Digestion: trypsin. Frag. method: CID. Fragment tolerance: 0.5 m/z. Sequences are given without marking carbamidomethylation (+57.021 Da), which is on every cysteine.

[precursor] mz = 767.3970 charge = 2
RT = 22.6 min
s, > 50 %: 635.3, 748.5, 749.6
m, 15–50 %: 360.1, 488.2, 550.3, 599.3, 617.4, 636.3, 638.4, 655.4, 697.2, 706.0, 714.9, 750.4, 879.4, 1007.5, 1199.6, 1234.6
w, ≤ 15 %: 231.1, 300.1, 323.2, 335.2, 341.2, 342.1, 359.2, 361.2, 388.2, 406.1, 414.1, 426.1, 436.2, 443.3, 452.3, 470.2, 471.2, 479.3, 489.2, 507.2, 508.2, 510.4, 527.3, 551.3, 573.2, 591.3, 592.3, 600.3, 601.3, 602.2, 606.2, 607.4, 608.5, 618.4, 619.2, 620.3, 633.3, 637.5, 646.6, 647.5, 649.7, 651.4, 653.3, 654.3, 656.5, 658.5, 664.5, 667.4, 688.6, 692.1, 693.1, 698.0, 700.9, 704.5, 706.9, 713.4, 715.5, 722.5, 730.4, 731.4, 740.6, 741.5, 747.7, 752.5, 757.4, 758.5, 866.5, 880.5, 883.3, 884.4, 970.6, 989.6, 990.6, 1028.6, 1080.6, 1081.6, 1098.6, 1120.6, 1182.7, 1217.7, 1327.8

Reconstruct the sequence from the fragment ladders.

Precursor (2+) at m/z 767.3970: neutral mass 1532.779 Da.

y ions read from the C-terminal end; the starting point is water plus a proton (19.018):
y ion 335.2: +316.2 = possibly C(+57.02) + R (order not shown)
y ion 436.2: +101.0 = T
y ion 651.4: +215.2 = possibly K/Q + S, or N + T (order not shown)
y ion 879.4: +228.0 = possibly D + L/I, or E + V, or M + P, or N + N (order not shown)
y ion 1007.5: +128.1 = K/Q
y ion 1120.6: +113.1 = L/I
y ion 1234.6: +114.0 = N
End of the y ladder to MH+: 299.2 = possibly L/I + W (order not shown)

b ladder, read from the N-terminal end, beginning with a proton (1.007):
b ion 300.1: +299.1 = possibly L/I + W (order not shown)
b ion 414.1: +114.0 = N
b ion 527.3: +113.2 = L/I
b ion 655.4: +128.1 = K/Q
b ion 970.6: +315.2 = possibly E + W (order not shown)
b ion 1098.6: +128.0 = K/Q
b ion 1199.6: +101.0 = T
b ion 1327.8: +128.2 = K/Q
Subtracting water and the last b ion from MH+: 188.0 = possibly G + M, or S + T (order not shown)

Across the two ladders, b 970.6 to the complement of y 651.4: 87.2 = S

Sequence with mass gaps: [299.1]NL(K/Q)[228.0]S(K/Q)T(K/Q)[188.0]. L = Leu or Ile.

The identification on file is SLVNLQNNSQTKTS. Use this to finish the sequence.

SLV accounts for the 299.1 gap (calc. 299.185).
NN accounts for the 228.0 gap (calc. 228.086).
TS accounts for the 188.0 gap (calc. 188.080).
The whole peptide comes to 1532.779 Da, against 1532.779 measured.

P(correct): 0.99
What each peak is: 300.1 [b3]; 335.2 [y3]; 414.1 [b4]; 436.2 [y4]; 510.4 [b5-17]; 527.3 [b5]; 633.3 [y6-18]; 638.4 [b6-17]; 651.4 [y6]; 655.4 [b6]; 656.5 [b6 M+1]; 658.5 [y12-18(2+)]; 667.4 [y12(2+)]; 706.0 [b13-18(2+)]; 714.9 [b13(2+) or y13-18(2+)]; 758.5 [precursor-18(2+)]; 866.5 [b8-17]; 879.4 [y8]; 880.5 [y8 M+1]; 970.6 [b9]; 989.6 [y9-18]; 1007.5 [y9]; 1080.6 [b10-18]; 1081.6 [b10-17]; 1098.6 [b10]; 1120.6 [y10]; 1182.7 [b11-17]; 1199.6 [b11]; 1234.6 [y11]; 1327.8 [b12]